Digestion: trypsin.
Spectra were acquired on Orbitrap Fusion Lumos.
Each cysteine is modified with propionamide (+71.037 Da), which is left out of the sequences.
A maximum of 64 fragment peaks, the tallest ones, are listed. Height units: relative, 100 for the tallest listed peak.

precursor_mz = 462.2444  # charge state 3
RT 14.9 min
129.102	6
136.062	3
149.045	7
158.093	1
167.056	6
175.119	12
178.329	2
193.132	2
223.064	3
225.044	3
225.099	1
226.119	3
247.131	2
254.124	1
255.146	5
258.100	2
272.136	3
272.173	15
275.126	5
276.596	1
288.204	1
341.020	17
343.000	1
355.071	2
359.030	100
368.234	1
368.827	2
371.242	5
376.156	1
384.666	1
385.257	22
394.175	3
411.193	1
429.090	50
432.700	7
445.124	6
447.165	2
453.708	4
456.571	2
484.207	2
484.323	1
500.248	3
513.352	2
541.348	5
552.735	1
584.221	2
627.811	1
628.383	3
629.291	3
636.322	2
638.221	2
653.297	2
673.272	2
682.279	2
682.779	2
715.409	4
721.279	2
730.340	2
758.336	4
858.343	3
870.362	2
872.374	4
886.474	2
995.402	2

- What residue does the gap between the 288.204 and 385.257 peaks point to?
  The gap comes to 97.053. The residue that fits is proline (P), residue mass 97.053.

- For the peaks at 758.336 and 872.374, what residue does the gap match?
  Gap 114.038: asparagine (N), residue mass 114.043.

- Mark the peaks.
  y1 = 175.119, y2 = 288.204, y3 = 385.257, y3^2 = 193.132, y4 = 513.352, y10^2 = 636.322, b4 = 500.248, b5 = 629.291, b6 = 758.336, b7 = 872.374, y1-17 = 158.093, y3-17 = 368.234, y10-17^2 = 627.811, a6 = 730.340, precursor-17^3 = 456.571

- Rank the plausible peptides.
  1. IDRDEENKPIR (0.99)

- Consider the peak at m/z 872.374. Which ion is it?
  m/z 872.374 is identified as b7, representing the first 7 residues (IDRDEEN), charge 1+.

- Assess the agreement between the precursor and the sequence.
  The error is +0.5 ppm, given a calculated m/z of 462.2442.

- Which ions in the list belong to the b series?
  b4, b5, b6 and b7.